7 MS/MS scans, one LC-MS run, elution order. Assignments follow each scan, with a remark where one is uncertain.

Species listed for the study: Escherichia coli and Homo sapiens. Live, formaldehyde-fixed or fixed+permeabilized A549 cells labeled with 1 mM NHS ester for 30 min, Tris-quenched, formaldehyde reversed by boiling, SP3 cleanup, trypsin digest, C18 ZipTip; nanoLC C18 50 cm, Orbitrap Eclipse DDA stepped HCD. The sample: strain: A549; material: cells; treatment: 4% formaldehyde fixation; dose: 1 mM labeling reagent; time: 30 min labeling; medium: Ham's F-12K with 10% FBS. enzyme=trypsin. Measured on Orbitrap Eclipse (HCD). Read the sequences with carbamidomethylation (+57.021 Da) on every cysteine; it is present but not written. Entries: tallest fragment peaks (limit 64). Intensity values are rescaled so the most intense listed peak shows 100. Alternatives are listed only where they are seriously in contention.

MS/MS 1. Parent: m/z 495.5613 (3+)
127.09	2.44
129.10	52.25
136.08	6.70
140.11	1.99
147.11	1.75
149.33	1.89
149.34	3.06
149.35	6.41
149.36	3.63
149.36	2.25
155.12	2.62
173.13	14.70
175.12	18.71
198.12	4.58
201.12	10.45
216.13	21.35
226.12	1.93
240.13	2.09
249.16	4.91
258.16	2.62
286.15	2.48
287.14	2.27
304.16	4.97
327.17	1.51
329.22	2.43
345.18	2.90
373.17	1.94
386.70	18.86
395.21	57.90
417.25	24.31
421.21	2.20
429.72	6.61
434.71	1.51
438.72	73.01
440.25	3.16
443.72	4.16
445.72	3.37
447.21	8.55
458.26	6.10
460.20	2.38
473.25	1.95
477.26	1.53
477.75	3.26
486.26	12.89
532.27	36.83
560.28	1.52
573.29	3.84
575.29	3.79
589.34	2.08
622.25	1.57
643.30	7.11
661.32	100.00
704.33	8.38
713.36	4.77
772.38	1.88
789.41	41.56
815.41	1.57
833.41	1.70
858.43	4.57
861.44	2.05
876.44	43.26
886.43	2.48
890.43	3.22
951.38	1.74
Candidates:
1) KIYEDGDDDMKR	probable, 90%
Calculated monoisotopic mass: 1483.6613 Da
Precursor error: +0.5 ppm
Marked peaks: 136.08 = imm. Y, 175.12 = y1, 622.25 = y10++, 951.38 = y8

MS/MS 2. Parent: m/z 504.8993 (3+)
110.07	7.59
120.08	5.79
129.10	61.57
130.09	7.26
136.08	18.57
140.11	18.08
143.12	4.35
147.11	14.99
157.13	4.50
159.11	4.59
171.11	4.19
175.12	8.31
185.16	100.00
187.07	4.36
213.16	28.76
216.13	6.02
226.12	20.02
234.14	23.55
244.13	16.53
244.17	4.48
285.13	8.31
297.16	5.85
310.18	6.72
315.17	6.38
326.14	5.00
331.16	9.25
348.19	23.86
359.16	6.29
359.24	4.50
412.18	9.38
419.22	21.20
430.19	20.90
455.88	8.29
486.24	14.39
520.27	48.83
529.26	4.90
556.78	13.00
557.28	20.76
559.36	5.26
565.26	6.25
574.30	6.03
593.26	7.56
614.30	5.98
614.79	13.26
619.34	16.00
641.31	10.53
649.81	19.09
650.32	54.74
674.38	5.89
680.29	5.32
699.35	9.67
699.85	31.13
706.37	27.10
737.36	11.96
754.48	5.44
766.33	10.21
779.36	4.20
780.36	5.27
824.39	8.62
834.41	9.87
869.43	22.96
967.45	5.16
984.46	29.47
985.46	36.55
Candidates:
1) FHCPHCDTVIAR	probable, 90%
Calculated monoisotopic mass: 1511.6762 Da
Precursor error: -0.1 ppm
Marked peaks: 110.07 = imm. H, 120.08 = imm. F, 175.12 = y1, 285.13 = b2, 359.24 = y3, 455.88 = y11+++, 486.24 = y8++, 559.36 = y5, 674.38 = y6, 834.41 = y7
Another precursor seems to contribute: IVADKDYSVTANSK (3+), giving 147.11 = y1, 213.16 = b2, 234.14 = y2, 348.19 = y3, 419.22 = y4, 520.27 = y5, 619.34 = y6, 706.37 = y7, 869.43 = y8, 984.46 = y9

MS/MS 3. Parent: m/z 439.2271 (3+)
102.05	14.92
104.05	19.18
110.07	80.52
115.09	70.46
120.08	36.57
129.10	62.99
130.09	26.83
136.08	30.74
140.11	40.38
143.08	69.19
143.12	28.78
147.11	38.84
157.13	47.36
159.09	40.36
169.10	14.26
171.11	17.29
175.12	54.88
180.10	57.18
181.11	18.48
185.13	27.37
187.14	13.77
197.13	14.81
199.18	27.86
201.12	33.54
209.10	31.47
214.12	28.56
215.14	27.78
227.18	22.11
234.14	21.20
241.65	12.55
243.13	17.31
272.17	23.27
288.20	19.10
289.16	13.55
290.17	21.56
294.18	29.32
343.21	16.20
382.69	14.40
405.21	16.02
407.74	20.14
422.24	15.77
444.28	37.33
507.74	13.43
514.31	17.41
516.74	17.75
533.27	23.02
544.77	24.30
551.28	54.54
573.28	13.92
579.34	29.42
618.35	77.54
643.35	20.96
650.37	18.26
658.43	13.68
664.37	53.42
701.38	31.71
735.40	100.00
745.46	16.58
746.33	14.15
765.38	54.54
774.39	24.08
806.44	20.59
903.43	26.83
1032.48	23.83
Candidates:
1) VALEEMENKPR	confident, 99%
Calculated monoisotopic mass: 1314.6602 Da
Precursor error: -0.5 ppm
Marked peaks: 102.05 = imm. E, 104.05 = imm. M, 143.12 = a2, 171.11 = b2, 175.12 = y1, 272.17 = y2, 507.74 = y8-H2O++, 514.31 = y4, 516.74 = y8++, 573.28 = y9++, 643.35 = y5, 774.39 = y6, 903.43 = y7, 1032.48 = y8
Another precursor seems to contribute: AAALEQFK (2+), giving 143.08 = b2, 147.11 = y1, 214.12 = b3, 294.18 = y2, 422.24 = y3, 551.28 = y4, 664.37 = y5, 735.40 = y6, 806.44 = y7

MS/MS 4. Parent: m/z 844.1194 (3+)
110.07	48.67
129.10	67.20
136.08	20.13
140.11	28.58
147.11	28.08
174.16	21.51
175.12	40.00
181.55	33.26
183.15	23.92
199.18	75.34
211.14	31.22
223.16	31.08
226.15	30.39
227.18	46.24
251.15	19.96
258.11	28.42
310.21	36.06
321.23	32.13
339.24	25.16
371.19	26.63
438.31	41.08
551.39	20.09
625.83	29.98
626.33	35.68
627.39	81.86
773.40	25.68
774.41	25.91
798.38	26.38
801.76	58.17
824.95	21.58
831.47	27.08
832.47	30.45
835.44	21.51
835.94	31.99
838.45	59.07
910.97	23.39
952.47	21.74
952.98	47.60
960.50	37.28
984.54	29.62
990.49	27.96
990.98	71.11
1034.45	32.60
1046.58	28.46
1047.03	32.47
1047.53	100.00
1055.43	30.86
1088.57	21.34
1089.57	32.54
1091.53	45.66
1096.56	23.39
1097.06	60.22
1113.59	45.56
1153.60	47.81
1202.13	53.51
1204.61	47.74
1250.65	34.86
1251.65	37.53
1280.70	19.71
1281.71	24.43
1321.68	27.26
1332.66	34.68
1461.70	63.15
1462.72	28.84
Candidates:
1) KPLVLCGDLNVAHEEIDLRNPK	probable, 90%
Calculated monoisotopic mass: 2529.3373 Da
Precursor error: -0.4 ppm
Marked peaks: 110.07 = imm. H, 129.10 = y1-H2O, 147.11 = y1, 211.14 = b4-NH3++, 226.15 = b2, 310.21 = int. PLV, 321.23 = b3-H2O, 339.24 = b3, 438.31 = b4, 551.39 = b5, 625.83 = y10++, 626.33 = y10++ isotope, 627.39 = y5, 838.45 = precursor-NH3+++, 984.54 = y8, 990.49 = y17++, 1047.03 = y18++, 1096.56 = y19++, 1097.06 = y19++ isotope, 1113.59 = y9, 1250.65 = y10, 1251.65 = y10 isotope, 1280.70 = b12, 1281.71 = b12 isotope, 1321.68 = y11

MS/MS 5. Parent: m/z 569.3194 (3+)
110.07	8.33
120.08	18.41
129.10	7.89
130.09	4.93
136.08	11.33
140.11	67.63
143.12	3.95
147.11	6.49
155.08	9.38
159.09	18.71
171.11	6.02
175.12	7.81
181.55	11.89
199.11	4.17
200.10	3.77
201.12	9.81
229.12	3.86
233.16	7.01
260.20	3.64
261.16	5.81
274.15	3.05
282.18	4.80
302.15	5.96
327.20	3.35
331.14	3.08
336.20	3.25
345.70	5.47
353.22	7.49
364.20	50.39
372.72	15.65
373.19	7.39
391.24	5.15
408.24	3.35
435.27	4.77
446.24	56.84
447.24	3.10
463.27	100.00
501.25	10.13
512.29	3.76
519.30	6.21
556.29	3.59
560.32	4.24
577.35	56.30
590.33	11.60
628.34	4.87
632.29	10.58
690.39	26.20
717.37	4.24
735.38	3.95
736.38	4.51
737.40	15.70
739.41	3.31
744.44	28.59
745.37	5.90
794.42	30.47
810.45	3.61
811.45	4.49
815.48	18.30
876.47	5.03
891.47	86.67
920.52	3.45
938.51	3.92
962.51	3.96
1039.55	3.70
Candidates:
1) LQKRMSFALENQLK	possible, 60%
Marked peaks: 120.08 = imm. F, 129.10 = y1-H2O, 130.09 = y1-NH3, 147.11 = y1, 260.20 = y2, 353.22 = b3-NH3, 364.20 = b6-NH3++, 372.72 = y6++, 408.24 = y7++, 446.24 = b7++, 744.44 = y6, 815.48 = y7, 891.47 = b7, 962.51 = b8

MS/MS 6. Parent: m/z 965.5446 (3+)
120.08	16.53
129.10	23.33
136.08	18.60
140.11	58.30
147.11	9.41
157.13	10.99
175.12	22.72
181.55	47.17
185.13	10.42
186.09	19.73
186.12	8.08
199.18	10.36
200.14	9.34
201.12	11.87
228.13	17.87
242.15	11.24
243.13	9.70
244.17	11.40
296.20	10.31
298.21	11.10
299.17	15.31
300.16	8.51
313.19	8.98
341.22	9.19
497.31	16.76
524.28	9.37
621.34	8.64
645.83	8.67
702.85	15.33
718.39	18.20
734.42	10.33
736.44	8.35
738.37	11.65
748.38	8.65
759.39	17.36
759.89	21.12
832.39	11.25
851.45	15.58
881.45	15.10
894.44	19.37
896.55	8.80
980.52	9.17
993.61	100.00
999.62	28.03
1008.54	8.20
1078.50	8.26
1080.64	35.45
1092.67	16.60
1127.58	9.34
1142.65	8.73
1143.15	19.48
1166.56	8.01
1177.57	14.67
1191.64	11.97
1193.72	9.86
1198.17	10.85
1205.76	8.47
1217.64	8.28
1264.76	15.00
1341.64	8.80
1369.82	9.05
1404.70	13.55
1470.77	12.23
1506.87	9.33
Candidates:
1) VKGFGGAMTDAAALNILALSPPAQNLLLK	probable, 90%
Calculated monoisotopic mass: 2893.6099 Da
Precursor error: +0.7 ppm
Marked peaks: 120.08 = imm. F, 129.10 = y1-H2O, 147.11 = y1, 186.09 = int. GGA, 298.21 = int. ILA, 299.17 = int. ALN, 341.22 = int. LNI, 497.31 = y9++, 524.28 = int. PAQNL, 621.34 = int. PPAQNL, 645.83 = b14++, 702.85 = b15++, 748.38 = b8, 759.39 = b16++, 759.89 = b16++ isotope, 851.45 = b18++, 896.55 = y8, 993.61 = y9, 1080.64 = y10, 1177.57 = b13, 1193.72 = y11, 1264.76 = y12, 1404.70 = b15

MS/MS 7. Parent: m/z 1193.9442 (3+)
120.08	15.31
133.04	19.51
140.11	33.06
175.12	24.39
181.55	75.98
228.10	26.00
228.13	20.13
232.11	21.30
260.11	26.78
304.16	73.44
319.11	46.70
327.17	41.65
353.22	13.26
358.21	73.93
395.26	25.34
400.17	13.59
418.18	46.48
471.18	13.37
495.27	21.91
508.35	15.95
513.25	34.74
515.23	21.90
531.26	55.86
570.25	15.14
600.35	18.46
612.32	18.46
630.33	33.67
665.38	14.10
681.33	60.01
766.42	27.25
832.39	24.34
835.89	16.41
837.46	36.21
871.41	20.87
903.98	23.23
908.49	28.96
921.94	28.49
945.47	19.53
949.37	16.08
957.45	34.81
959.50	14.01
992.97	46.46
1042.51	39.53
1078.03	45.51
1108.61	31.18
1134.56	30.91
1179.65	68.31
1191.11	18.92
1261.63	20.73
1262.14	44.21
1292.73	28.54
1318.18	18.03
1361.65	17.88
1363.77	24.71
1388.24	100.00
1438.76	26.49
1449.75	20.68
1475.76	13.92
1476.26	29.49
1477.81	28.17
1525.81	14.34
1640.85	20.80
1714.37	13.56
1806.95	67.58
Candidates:
1) SACVLVSDILGSATGDVQPTMNAIASLAATGLHPGGK	confident, 99%
Calculated monoisotopic mass: 3578.8073 Da
Precursor error: +1.0 ppm
Marked peaks: 133.04 = imm. C(cam), 228.13 = int. VQ, 232.11 = int. CV-CO, 260.11 = int. CV, 319.11 = b3, 327.17 = int. QPT, 358.21 = y4, 400.17 = b4-H2O, 418.18 = b4, 495.27 = y5, 513.25 = b5-H2O, 515.23 = int. PTMNA, 531.26 = b5, 612.32 = b6-H2O, 630.33 = b6, 665.38 = y7, 766.42 = y8, 832.39 = b8, 837.46 = y9, 903.98 = y19++, 908.49 = y10, 945.47 = b9, 959.50 = y20-NH3++, 1108.61 = y12, 1179.65 = y13, 1261.63 = y27++, 1262.14 = y27++ isotope, 1292.73 = y14, 1318.18 = y28++, 1363.77 = y15, 1475.76 = y31++, 1476.26 = y31++ isotope, 1477.81 = y16, 1806.95 = y19